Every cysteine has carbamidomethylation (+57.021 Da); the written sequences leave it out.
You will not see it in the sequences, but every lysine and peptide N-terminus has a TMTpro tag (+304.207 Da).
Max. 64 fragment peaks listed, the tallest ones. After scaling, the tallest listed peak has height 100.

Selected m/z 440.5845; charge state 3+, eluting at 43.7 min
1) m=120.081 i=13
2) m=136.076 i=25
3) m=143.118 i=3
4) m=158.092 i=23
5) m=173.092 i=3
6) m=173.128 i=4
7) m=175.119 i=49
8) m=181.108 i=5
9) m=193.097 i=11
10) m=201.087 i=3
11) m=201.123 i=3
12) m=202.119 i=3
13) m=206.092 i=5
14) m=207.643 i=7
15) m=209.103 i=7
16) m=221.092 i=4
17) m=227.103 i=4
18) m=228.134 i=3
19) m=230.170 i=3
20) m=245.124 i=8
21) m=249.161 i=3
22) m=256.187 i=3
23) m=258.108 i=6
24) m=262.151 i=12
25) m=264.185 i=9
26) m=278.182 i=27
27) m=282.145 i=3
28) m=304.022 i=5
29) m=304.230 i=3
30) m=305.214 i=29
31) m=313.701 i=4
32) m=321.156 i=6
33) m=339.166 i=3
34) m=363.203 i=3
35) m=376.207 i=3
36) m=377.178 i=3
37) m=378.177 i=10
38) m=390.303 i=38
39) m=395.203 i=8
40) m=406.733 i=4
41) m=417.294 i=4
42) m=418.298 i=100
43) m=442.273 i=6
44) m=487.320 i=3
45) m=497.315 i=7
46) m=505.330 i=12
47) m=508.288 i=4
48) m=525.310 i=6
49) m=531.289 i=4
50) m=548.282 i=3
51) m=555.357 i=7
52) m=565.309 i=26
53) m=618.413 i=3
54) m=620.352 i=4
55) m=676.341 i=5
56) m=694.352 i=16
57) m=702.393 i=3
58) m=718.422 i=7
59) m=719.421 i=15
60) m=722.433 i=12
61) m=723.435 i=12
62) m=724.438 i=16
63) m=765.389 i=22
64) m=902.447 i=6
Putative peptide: IHAEGLGYR, 0.99
Monoisotopic mass: 1318.7318 Da; Precursor error: -0.1 ppm; Share of listed intensity explained: 68%; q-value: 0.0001; Protein match: Xylulose kinase (Xylb, Q3MIF4); Species: Rattus norvegicus; Residues the ladder does not order: G7-Y8
Ion assignments:
175.119 → y1
395.203 → y3
508.288 → y4
565.309 → y5
694.352 → y6
765.389 → y7
902.447 → y8
418.298 → b1
555.357 → b2
278.182 → b2^2
313.701 → b3^2
406.733 → b5^2
158.092 → y1-NH3
321.156 → y2-NH3
378.177 → y3-NH3
548.282 → y5-NH3
676.341 → y6-H2O
339.166 → y6-NH3^2
390.303 → a1
173.092 → int. AE-CO
181.108 → int. HA-CO
193.097 → int. GY-CO
201.087 → int. AE
209.103 → int. HA
221.092 → int. GY
228.134 → int. GLG
258.108 → int. AEG
136.076 → Imm-Y
305.214 → intact tag

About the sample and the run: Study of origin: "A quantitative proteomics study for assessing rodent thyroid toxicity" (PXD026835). The sample was prepared from Rattus norvegicus. Experimental condition: strain: Wistar (RjHan:WI), male; material: liver; fraction: 2. The digestion used trypsin. Spectra were acquired by HCD fragmentation; the instrument was Q Exactive HF.